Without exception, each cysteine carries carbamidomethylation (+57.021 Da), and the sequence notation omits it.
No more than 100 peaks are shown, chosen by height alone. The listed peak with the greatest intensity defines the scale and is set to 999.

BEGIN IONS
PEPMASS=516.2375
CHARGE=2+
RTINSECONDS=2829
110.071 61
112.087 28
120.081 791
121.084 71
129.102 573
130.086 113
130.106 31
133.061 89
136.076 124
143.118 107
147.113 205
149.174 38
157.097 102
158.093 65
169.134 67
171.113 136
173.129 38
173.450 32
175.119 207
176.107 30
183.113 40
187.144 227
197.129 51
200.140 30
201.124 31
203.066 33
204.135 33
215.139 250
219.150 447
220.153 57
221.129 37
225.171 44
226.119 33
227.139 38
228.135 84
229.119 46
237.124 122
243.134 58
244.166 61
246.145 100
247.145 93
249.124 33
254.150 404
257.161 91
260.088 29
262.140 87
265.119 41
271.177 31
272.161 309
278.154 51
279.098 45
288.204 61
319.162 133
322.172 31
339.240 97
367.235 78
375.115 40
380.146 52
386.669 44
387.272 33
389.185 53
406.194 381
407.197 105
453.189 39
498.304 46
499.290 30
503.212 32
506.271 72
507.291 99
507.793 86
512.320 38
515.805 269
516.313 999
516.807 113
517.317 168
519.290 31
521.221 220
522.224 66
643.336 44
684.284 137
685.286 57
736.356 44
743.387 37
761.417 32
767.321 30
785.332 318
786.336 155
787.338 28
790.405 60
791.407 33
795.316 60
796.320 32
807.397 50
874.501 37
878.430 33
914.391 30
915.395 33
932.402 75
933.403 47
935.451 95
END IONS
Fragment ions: y1+ +K = 147.113; y2+ +D = 262.140; y3+ +G = 319.162; y4+ +S = 406.194; y5+ +D = 521.221; y6+ +Y = 684.284; y7+ +T = 785.332; y8+ +F = 932.402; b2+ +VF = 247.145; y1-H2O+ = 129.102; y1-NH3+ = 130.086; y5-H2O+ = 503.212; y7-H2O+ = 767.321; y8-H2O+ = 914.391; a2+ = 219.150; DSG internal = 260.088; DSGD internal = 375.115; TYD internal = 380.146; F immonium = 120.081; Y immonium = 136.076; F immonium isotope = 121.084; y1-H2O+ isotope = 130.106; a2+ isotope = 220.153; y4+ isotope = 407.197; y5+ isotope = 522.224; y6+ isotope = 685.286; y7+ isotope = 786.336; y7+ 2nd isotope = 787.338; y8-H2O+ isotope = 915.395; y8+ isotope = 933.403
Sequence: VFTYDSGDK (confidence 0.99)
Modified residues: none
Calculated mass: 1030.4607 Da
Matched intensity: 42%
Bonds covered: 8 of 8
Organism: Fusobacterium nucleatum

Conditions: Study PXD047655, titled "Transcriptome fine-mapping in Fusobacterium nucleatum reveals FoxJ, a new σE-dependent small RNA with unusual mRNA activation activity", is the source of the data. The analysed material came from Fusobacterium nucleatum subsp. nucleatum ATCC 23726. Recorded for this sample: strain: ATCC 23726; material: cells; genome: NZ_CP028109.1. The proteins were cleaved with trypsin. The instrument was Orbitrap Fusion, and the fragmentation method was HCD.